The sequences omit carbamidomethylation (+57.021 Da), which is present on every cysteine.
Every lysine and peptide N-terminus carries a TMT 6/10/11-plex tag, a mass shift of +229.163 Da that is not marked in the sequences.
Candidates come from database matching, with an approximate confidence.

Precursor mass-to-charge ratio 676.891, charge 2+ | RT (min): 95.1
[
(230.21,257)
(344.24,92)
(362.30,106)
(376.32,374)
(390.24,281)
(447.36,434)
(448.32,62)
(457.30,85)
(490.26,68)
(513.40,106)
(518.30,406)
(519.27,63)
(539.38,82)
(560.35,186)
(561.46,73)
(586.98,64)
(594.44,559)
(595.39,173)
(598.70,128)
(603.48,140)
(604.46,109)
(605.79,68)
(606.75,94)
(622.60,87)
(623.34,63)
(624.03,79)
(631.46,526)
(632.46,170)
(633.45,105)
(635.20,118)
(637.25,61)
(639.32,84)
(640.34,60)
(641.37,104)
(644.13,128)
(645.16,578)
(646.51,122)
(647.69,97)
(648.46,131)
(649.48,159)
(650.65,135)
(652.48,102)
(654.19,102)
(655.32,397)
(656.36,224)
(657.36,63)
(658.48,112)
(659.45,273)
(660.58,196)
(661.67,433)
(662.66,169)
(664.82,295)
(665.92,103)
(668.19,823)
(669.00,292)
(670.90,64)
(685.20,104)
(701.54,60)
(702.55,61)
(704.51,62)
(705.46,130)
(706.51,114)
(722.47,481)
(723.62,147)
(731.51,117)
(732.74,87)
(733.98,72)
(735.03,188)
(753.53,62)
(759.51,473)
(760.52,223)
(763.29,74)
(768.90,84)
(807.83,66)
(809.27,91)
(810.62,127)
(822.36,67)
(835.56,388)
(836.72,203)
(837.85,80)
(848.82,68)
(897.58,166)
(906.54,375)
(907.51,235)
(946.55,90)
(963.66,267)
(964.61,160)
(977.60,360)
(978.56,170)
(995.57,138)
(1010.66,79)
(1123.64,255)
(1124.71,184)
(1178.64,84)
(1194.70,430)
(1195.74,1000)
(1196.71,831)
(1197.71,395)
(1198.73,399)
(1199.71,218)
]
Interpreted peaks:
362.30,a1
376.32,y1
390.24,b1
447.36,y2
448.32,y2 iso1
490.26,a2
518.30,b2
519.27,b2 iso1
594.44,y3
595.39,y3 iso1
603.48,a3
631.46,b3
632.46,b3 iso1
668.19,parent-H2O²⁺
704.51,y4-H2O
705.46,y4-NH3
722.47,y4
723.62,y4 iso1
759.51,b4
760.52,b4 iso1
835.56,y5
836.72,y5 iso1
906.54,b5
907.51,b5 iso1
963.66,y6
964.61,y6 iso1
977.60,b6
978.56,b6 iso1
Peptide candidates:
1. CQLQFAK	high
Mods: only the fixed ones | Elemental formula: C55[13C]8H103N13[15N]2O15S | Calculated monoisotopic mass: 1351.7688 Da | Cleavages seen: 6 of 6 | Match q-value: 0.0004 | Taxon: Homo sapiens | Observed mass: 1351.767 Da

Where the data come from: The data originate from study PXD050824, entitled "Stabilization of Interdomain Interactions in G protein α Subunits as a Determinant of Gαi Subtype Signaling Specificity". This one is from Homo sapiens. The digesting enzyme was trypsin. The fragmentation method was CID, and the measurements were made on Orbitrap Fusion. The fragment scans are low resolution (about ±0.5 m/z).